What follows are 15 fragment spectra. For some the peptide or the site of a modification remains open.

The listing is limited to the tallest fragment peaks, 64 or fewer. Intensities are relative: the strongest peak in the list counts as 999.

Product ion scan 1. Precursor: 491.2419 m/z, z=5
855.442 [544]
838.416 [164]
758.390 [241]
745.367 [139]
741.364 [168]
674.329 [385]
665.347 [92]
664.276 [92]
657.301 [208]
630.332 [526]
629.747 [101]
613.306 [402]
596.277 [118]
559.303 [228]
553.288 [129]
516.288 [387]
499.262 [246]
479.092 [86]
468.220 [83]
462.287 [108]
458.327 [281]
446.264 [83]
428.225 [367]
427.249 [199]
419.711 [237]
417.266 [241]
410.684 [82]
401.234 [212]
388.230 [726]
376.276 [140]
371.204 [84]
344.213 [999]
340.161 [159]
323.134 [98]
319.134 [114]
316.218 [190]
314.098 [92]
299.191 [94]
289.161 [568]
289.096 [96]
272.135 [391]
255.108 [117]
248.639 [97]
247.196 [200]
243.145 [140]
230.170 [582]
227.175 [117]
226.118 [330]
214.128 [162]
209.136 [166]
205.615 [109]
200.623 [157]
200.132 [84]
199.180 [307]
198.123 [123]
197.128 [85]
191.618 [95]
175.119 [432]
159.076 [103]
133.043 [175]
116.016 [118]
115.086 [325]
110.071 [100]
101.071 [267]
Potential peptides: none found
Measured neutral mass: 2451.173 Da

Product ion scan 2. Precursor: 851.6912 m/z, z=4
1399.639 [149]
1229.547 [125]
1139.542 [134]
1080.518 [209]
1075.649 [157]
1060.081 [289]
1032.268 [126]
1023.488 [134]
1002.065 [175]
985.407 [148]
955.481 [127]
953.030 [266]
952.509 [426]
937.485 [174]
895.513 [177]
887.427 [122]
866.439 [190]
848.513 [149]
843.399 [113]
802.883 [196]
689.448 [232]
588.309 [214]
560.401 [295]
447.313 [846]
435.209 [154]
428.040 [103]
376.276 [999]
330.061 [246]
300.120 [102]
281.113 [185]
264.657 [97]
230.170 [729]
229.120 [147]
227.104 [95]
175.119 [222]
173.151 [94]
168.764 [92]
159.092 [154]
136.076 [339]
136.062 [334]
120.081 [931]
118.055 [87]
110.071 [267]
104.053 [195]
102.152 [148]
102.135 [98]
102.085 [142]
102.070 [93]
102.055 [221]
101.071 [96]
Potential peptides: not identified
Measured neutral mass: 3402.736 Da

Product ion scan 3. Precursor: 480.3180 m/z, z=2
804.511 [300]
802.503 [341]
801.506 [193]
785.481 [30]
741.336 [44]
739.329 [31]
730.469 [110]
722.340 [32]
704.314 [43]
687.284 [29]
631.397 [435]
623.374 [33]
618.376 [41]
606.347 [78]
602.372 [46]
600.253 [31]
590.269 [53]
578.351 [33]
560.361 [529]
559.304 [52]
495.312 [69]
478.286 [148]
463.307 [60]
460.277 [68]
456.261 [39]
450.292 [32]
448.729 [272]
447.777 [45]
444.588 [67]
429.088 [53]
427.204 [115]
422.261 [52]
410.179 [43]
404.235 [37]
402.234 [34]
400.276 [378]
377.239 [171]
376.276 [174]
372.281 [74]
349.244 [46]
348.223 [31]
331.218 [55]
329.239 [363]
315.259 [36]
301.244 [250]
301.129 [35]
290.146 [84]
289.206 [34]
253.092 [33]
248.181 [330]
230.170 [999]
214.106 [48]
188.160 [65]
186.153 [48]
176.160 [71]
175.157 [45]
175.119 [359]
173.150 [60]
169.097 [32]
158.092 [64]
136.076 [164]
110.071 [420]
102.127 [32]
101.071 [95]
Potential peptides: unknown
Measured neutral mass: 958.621 Da

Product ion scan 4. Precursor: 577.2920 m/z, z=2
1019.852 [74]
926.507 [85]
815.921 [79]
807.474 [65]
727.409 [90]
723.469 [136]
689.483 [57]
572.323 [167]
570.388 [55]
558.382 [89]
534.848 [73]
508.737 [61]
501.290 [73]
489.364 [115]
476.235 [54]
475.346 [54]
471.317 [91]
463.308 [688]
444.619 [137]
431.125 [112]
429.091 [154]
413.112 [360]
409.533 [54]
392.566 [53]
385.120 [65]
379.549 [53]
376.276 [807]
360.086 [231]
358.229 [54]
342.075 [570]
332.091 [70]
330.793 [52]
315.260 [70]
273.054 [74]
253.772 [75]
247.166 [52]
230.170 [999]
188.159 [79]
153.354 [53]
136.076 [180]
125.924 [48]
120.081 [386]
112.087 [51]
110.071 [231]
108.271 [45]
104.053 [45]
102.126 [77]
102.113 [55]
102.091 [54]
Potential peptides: no confident match
Measured neutral mass: 1152.569 Da

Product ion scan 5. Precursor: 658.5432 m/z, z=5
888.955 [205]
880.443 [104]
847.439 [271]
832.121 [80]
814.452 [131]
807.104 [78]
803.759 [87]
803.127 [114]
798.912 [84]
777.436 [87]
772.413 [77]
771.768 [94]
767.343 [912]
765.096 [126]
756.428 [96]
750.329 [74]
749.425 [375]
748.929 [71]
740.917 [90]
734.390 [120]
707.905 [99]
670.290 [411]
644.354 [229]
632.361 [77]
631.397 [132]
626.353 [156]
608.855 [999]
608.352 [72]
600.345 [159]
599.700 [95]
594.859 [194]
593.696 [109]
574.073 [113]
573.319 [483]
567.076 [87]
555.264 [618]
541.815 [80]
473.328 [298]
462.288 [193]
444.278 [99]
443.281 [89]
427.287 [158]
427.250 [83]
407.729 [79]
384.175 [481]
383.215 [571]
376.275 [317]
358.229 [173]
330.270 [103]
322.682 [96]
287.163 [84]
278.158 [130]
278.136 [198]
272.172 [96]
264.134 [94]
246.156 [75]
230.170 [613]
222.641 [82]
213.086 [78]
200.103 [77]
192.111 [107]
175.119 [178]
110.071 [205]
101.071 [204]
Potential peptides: no peptide assigned
Measured neutral mass: 3287.680 Da

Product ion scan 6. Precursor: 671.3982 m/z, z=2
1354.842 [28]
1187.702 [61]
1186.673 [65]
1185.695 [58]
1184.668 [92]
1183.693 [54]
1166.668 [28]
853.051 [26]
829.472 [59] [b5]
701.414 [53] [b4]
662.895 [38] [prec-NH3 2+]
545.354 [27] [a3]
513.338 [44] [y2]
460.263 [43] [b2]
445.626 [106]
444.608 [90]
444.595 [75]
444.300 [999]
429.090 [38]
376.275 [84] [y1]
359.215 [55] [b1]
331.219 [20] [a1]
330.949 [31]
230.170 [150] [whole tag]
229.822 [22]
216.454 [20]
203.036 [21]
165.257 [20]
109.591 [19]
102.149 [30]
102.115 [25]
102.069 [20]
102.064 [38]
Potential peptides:
1. [+229.1629]-ETLQQHK[+229.1629] | 70%
Measured neutral mass: 1340.782 Da

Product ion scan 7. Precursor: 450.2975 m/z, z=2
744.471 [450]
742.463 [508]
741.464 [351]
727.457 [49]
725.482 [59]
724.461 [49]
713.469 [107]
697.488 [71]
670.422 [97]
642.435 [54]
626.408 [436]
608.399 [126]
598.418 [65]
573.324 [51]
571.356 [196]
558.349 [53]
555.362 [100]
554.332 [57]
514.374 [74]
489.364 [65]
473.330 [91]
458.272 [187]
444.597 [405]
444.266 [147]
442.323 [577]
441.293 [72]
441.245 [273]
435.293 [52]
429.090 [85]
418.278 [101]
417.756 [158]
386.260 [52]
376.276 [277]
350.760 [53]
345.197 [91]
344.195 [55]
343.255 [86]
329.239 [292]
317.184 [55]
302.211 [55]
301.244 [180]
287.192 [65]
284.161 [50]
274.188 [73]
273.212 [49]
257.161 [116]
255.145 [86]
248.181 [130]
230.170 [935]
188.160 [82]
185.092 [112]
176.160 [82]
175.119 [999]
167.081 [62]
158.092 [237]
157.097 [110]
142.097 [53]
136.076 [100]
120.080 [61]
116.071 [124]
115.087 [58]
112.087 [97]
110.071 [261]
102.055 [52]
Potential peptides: not identified
Measured neutral mass: 898.580 Da

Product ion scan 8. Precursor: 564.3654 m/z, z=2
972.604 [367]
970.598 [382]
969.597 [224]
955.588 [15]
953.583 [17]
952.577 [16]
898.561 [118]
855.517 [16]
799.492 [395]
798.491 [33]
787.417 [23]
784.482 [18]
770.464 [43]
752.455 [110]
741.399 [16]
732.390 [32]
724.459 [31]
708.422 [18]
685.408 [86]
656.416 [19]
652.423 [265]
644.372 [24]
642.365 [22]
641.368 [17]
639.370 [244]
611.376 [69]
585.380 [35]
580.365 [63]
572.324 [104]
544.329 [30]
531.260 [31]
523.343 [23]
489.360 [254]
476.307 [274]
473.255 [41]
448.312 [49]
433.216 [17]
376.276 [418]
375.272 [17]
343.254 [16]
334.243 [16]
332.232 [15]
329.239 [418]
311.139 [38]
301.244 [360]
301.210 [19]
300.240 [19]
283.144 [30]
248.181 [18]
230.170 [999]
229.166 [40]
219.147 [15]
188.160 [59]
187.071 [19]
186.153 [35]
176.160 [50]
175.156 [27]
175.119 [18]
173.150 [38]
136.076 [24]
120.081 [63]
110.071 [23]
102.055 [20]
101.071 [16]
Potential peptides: no peptide assigned
Measured neutral mass: 1126.716 Da

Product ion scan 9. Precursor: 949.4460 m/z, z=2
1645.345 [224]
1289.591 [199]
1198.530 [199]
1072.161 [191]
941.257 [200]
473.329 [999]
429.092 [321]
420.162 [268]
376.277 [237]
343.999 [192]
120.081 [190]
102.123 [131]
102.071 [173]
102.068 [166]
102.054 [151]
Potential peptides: unidentified
Measured neutral mass: 1896.877 Da

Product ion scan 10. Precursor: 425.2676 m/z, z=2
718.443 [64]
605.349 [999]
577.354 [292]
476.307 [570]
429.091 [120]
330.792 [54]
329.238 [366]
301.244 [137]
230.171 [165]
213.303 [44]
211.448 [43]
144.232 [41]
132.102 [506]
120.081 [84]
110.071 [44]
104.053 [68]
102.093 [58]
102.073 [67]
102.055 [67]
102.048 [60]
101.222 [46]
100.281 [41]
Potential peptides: none found
Measured neutral mass: 848.521 Da

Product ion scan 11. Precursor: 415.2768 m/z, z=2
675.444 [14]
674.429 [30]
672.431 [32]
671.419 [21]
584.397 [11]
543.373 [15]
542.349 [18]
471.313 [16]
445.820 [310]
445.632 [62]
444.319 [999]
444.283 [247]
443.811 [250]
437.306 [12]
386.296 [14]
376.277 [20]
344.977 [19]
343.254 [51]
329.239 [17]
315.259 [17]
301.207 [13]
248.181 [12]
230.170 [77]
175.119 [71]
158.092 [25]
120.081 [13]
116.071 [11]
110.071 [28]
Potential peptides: unknown
Measured neutral mass: 828.539 Da

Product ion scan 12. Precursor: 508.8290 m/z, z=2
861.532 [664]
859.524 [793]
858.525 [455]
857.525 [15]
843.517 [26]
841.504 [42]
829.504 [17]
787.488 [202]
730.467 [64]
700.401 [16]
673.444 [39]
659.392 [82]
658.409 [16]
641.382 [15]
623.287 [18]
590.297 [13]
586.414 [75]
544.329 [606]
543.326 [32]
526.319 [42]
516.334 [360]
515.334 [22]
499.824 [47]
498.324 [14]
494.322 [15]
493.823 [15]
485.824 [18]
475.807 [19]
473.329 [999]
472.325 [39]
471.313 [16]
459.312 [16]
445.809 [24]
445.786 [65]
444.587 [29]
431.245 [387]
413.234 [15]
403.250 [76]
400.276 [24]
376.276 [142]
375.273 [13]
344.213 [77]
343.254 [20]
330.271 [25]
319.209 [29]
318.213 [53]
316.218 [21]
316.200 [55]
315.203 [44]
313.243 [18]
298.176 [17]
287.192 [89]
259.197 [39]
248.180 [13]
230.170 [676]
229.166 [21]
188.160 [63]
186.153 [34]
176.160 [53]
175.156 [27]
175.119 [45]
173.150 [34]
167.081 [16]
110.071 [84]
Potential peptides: no confident match
Measured neutral mass: 1015.643 Da

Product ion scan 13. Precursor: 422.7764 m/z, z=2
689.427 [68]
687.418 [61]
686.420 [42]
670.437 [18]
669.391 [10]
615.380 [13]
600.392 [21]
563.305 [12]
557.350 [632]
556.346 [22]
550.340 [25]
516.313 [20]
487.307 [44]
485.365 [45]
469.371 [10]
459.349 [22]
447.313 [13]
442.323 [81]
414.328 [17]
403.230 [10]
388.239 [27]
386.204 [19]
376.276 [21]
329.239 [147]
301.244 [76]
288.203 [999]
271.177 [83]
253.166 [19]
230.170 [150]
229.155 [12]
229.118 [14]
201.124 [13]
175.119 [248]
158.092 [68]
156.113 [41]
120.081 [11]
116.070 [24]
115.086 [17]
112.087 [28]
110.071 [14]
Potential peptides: unknown
Measured neutral mass: 843.538 Da

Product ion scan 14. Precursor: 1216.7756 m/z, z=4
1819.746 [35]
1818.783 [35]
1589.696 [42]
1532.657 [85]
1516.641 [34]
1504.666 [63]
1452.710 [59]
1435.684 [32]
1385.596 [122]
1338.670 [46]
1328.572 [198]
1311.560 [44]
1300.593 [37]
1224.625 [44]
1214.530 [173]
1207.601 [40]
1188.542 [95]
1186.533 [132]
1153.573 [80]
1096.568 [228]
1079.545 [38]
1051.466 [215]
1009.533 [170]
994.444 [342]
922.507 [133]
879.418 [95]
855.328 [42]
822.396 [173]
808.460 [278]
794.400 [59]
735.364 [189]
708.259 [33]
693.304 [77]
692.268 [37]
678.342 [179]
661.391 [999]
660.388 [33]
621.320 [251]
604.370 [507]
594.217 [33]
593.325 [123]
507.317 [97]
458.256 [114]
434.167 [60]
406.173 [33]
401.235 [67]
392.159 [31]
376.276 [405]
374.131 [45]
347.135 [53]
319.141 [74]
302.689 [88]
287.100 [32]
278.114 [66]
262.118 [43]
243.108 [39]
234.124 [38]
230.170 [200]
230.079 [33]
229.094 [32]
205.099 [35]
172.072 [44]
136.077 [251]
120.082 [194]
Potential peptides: not identified
Measured neutral mass: 4863.073 Da

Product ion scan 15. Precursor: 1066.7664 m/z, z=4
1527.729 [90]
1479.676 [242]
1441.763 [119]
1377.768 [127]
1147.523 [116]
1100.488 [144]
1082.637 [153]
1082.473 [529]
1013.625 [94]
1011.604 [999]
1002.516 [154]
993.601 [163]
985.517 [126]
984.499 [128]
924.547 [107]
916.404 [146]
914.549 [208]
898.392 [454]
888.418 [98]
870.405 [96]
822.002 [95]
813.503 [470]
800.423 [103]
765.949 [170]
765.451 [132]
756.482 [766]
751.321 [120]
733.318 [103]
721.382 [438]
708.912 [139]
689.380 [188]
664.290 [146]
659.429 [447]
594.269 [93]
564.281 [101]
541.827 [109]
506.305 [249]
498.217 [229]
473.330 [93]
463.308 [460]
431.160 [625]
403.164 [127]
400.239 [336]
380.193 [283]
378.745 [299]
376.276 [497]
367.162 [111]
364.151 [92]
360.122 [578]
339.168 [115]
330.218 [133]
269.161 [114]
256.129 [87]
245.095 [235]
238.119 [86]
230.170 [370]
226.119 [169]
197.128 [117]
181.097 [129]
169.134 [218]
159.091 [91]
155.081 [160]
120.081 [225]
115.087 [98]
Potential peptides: no confident match
Measured neutral mass: 4263.036 Da

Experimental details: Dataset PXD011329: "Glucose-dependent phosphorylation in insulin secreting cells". The material is from Rattus norvegicus. Proteolysis was carried out with trypsin. The mass spectrometer was LTQ Orbitrap Elite.